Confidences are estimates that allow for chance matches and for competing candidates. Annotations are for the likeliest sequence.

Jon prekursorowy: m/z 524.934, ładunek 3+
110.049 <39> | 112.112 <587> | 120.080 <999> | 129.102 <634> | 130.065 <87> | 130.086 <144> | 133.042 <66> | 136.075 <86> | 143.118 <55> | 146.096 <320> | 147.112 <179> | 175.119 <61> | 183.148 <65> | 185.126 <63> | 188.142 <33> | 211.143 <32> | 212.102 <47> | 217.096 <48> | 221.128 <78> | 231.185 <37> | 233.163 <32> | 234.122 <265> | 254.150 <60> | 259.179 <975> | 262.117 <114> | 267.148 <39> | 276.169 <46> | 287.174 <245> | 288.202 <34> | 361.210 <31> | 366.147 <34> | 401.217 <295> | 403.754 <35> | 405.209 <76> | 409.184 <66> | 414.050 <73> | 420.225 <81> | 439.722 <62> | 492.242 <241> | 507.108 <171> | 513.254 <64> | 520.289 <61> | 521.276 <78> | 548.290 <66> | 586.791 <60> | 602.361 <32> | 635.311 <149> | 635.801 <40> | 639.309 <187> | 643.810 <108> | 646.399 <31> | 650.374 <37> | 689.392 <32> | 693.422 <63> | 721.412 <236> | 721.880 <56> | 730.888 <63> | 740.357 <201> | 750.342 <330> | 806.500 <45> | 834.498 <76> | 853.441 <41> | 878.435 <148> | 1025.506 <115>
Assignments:
120.080 → F immonium
129.102 → y1-H2O
130.086 → y1-NH3
133.042 → C(cam) immonium
146.096 → a1
147.112 → y1
234.122 → internal NF-CO
259.179 → a2
262.117 → internal NF
276.169 → internal FK
287.174 → b2
401.217 → b3
409.184 → internal NFF
420.225 → y3
439.722 → y7++
513.254 → y8++
520.289 → a4
521.276 → y4
548.290 → b4
586.791 → y9++
635.311 → y5
643.810 → y10++
750.342 → y6
878.435 → y7
1025.506 → y8
Candidates:
#1 [Delta:H(2)C(2)]-FLNFFKDNTC[Carbamidomethyl]LK (strong, 85%)
Share of listed intensity explained: 63%
Cleavages seen: 9 of 11
Protein's organism: Homo sapiens
Order not fixed by the main ion series: F1-L2, C10-L11

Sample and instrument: Organism: Homo sapiens. The sample: strain: LN308 glioblastoma cell line; material: conditioned medium (secretome); medium: serum-free DMEM; extract: ethanol-precipitated proteins, tryptic digest. Peptides were produced with trypsin as the protease. Acquisition details: instrument Q Exactive, fragmentation HCD.